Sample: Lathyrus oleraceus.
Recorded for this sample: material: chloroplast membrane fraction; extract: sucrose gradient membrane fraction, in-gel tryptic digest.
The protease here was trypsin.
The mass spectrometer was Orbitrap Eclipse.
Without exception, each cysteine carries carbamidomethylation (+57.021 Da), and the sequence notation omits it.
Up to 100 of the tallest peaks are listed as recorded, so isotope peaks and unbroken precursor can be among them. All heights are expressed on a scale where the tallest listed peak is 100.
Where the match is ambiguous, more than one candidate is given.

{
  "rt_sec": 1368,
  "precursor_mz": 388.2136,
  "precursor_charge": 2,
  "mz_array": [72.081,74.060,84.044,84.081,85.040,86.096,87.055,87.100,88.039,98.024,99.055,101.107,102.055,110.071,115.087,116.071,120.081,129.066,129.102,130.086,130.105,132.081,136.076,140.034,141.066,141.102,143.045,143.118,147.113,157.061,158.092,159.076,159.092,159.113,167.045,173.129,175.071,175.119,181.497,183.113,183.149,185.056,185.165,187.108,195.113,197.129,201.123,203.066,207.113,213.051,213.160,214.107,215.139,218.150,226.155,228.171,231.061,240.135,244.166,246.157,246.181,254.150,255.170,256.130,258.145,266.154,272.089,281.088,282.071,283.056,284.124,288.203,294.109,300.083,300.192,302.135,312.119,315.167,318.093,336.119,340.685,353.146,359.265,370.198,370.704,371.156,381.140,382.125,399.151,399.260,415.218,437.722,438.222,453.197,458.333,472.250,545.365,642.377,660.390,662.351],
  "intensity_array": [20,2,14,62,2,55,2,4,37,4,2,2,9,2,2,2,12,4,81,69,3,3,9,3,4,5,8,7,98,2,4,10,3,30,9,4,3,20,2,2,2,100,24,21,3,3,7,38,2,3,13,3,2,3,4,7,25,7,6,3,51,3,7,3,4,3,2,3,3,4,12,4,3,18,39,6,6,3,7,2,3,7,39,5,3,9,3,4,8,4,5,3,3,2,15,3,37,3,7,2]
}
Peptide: DDSVLVK
Confidence: 99%
Other possibilities: none
Modifications: none
Elemental formula: C33H58N8O13
Monoisotopic mass: 774.4123 Da
Intensity explained: 68%
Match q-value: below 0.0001
Measured neutral mass: 774.413 Da
Order not fixed by the main ion series: none
What each peak is:
mz,ion
72.081,immonium V
84.081,immonium K-NH3
86.096,immonium L/I
87.100,immonium L/I 13C
88.039,a1
101.107,immonium K
129.102,y1-H2O
130.086,y1-NH3
130.105,y1-H2O 13C
147.113,y1
159.113,int. SV-CO
185.165,int. VL-CO
187.108,int. SV
203.066,a2
213.051,b2-H2O
213.160,int. VL
228.171,y2-H2O
231.061,b2
246.181,y2
284.124,int. DSV-H2O
300.083,b3-H2O
300.192,int. SVL
302.135,int. DSV
318.093,b3
359.265,y3
399.151,b4-H2O
399.260,int. SVLV
415.218,int. DSVL
458.333,y4
545.365,y5
642.377,y6-H2O
660.390,y6